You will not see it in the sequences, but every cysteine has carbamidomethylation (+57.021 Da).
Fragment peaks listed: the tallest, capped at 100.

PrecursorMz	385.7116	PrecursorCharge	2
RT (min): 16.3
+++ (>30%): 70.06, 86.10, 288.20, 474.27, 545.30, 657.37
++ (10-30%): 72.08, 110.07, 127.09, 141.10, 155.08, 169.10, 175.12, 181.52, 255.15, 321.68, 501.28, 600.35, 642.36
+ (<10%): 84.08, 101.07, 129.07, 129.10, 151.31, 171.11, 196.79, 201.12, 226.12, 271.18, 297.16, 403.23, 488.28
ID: AGPAADLR
Certainty: 99%
PTMs: none; Precursor error: +0.5 ppm; Intensity explained: 75%; Cleavages seen: 6 of 7; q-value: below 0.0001; Order taken from the database: A1-G2
Assigned peaks: imm(P) = 70.06, imm(L/I) = 86.10, a2 = 101.07, internal-GP-CO = 127.09, b2 = 129.07, internal-PA-CO = 141.10, internal-GP = 155.08, internal-PA = 169.10, y1 = 175.12, b3 = 226.12, y2-NH3 = 271.18, y2 = 288.20, b4 = 297.16, y6++ = 321.68, y3 = 403.23, y4 = 474.27, y5 = 545.30, y6 = 642.36

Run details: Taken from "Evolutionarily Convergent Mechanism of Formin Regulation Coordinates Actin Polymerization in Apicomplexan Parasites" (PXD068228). Sample species: Toxoplasma gondii ME49. Sample conditions: strain: ME49; extract: in-gel tryptic digest. Protease used: trypsin. Source instrument: Orbitrap Eclipse.